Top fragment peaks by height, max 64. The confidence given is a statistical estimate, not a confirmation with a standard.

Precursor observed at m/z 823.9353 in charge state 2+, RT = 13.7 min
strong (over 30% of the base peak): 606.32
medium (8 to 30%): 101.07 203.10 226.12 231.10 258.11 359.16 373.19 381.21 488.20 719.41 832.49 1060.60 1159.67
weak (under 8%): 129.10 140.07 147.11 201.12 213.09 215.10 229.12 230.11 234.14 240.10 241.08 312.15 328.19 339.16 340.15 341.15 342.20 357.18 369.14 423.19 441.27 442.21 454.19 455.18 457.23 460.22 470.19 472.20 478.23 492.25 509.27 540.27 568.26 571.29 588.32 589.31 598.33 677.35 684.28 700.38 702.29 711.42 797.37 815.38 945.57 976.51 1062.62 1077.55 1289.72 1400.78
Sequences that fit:
#1 TEQEVDIILPQFSK (prob. 99%)
Calculated monoisotopic mass: 1645.8563 Da
Share of listed intensity explained: 85%
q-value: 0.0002
Assigned peaks:
mz,ion
147.11,y1
234.14,y2
381.21,y3
509.27,y4
606.32,y5
719.41,y6
832.49,y7
945.57,y8
1060.60,y9
1159.67,y10
231.10,b2
359.16,b3
488.20,b4
702.29,b6
815.38,b7
129.10,y1-H2O
492.25,y4-NH3
588.32,y5-H2O
700.38,y12-NH3^2
213.09,b2-H2O
341.15,b3-H2O
470.19,b4-H2O
684.28,b6-H2O
797.37,b7-H2O
203.10,a2
201.12,internal-EV-CO
215.10,internal-VD
226.12,internal-PQ
229.12,internal-EV
230.11,internal-EQ-CO
240.10,internal-EQ-H2O
258.11,internal-EQ
328.19,internal-VDI
342.20,internal-DII
357.18,internal-QEV
373.19,internal-PQF
441.27,internal-VDII
457.23,internal-EVDI
460.22,internal-PQFS
472.20,internal-QEVD
101.07,immonium Q

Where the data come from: Protease: trypsin. For these measurements the instrument was Orbitrap Fusion Lumos.